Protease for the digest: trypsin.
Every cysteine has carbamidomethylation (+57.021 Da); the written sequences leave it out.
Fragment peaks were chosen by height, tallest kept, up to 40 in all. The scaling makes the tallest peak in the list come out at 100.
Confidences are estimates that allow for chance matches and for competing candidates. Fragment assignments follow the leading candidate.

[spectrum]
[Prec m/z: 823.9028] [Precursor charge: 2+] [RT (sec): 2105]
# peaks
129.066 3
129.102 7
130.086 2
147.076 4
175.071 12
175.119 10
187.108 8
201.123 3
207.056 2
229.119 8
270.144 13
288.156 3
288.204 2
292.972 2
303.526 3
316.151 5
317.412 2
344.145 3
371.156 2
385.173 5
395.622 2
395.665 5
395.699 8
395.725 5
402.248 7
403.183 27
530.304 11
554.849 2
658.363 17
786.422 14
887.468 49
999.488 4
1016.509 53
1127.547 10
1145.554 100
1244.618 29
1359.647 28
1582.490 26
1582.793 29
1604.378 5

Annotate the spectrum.
175.119 -> y1 | 288.204 -> y2 | 402.248 -> y3 | 530.304 -> y4 | 658.363 -> y5 | 786.422 -> y6 | 887.468 -> y7 | 1016.509 -> y8 | 1145.554 -> y9 | 1244.618 -> y10 | 1359.647 -> y11 | 175.071 -> b2 | 288.156 -> b3 | 403.183 -> b4 | 999.488 -> y8-17 | 1127.547 -> y9-18 | 270.144 -> b3-18 | 385.173 -> b4-18 | 147.076 -> a2 | 201.123 -> int(SL) | 229.119 -> int(LD) | 316.151 -> int(SLD) | 344.145 -> int(DVE)

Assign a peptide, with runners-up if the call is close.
{"SSLDVEETQQQNLR": 0.99}

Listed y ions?
y1, y2, y3, y4, y5, y6, y7, y8, y9, y10 and y11.